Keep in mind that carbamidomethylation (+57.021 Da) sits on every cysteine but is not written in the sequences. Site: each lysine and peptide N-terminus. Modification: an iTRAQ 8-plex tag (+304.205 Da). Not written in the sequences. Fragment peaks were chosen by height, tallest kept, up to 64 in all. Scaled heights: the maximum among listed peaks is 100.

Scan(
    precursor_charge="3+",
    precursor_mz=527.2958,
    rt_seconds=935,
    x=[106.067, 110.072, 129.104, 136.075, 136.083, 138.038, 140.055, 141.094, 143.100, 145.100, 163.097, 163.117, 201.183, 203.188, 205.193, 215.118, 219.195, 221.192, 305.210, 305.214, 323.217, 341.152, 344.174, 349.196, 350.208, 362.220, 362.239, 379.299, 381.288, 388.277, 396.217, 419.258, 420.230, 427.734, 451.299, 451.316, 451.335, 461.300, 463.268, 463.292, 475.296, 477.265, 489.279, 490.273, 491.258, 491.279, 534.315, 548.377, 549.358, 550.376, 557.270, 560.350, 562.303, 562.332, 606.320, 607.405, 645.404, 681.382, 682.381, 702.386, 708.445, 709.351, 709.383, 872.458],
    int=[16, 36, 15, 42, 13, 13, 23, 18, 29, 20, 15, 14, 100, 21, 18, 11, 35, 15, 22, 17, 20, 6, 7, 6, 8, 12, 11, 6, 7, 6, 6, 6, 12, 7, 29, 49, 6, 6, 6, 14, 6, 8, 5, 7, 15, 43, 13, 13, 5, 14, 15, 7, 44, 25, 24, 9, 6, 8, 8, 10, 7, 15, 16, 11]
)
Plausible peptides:
1. GEAFYTGVK	99%
Chemical formula: C59[13C]14H114N16[15N]2O20; Calculated monoisotopic mass: 1578.8867 Da; Error: -13.4 ppm; Matched intensity: 29%; Bonds covered: 8 of 8; Neutral mass: 1578.866 Da
Annotated peaks: Imm-Y at 136.075, intact tag at 305.210, b1 at 362.239, y5-NH3(2+) at 427.734, y1 at 451.316, a2 at 463.292, b2 at 491.279, a3 at 534.315, y2 at 550.376, b3 at 562.303, y3 at 607.405, a4 at 681.382, y4 at 708.445, b4 at 709.383, b5 at 872.458

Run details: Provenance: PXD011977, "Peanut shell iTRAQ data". Sample species: Arachis hypogaea. Experimental condition: run type: fraction series; material: shell; extract: high-pH reversed-phase peptide fraction; itraq channels: mixed treatment conditions. Digestion enzyme: trypsin. For these measurements the instrument was TripleTOF 5600.